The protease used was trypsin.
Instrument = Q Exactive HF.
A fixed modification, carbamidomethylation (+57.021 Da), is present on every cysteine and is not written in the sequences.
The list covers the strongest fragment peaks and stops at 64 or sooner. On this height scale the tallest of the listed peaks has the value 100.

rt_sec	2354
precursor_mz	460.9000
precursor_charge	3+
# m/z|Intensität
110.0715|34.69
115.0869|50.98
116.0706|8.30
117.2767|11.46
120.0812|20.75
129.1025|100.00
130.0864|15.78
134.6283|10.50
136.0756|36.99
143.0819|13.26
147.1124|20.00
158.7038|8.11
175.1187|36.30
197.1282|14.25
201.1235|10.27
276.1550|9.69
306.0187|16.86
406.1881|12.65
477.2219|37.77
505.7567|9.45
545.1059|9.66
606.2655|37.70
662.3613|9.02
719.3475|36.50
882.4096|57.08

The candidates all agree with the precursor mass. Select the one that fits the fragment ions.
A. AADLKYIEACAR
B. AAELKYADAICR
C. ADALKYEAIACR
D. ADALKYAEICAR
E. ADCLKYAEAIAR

Answer: A (AADLKYIEACAR).

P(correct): 90%
Identified fragments: 175.1187: y1, 406.1881: y3, 477.2219: y4, 606.2655: y5, 719.3475: y6, 882.4096: y7, 505.7567: y8^2, 143.0819: b2, 662.3613: b6, 115.0869: a2, 136.0756: immonium Y